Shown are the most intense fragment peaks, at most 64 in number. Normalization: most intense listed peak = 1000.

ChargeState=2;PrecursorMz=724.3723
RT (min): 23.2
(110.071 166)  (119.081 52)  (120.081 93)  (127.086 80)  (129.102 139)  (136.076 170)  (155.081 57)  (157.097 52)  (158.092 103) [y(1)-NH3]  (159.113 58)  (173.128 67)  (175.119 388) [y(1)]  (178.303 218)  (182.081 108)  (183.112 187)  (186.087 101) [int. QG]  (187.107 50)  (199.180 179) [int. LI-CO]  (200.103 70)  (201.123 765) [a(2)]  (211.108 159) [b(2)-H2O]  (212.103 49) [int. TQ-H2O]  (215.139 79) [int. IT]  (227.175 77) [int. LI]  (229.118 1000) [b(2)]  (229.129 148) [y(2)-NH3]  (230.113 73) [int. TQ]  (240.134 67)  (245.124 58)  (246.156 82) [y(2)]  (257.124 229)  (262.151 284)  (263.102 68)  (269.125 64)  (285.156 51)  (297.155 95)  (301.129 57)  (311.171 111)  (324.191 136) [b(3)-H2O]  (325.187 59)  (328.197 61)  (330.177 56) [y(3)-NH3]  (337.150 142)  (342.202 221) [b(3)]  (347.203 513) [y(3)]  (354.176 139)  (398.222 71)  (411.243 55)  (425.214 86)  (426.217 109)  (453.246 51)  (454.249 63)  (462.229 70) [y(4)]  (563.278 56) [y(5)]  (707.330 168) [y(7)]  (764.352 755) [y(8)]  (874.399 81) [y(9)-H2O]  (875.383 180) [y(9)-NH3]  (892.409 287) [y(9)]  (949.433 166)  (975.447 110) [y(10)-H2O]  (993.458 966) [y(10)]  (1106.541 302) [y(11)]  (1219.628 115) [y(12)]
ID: EVLITQGGSTDTAR
Certainty: 0.99
Alternatives: none in contention
Modifications: none; Chemical formula: C59H102N18O24; Error: -1.0 ppm; Intensity explained: 66%; Bonds covered: 11 of 13; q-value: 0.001; Species: Scylla paramamosain; Neutral mass: 1446.730 Da; Residues the ladder does not order: E1-V2, G8-S9

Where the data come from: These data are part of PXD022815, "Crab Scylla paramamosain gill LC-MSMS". Sampled organism(s): Scylla paramamosain. Digestion of the proteins employed trypsin. Mass spectrometer: Orbitrap Fusion Lumos. Fragmentation method: HCD.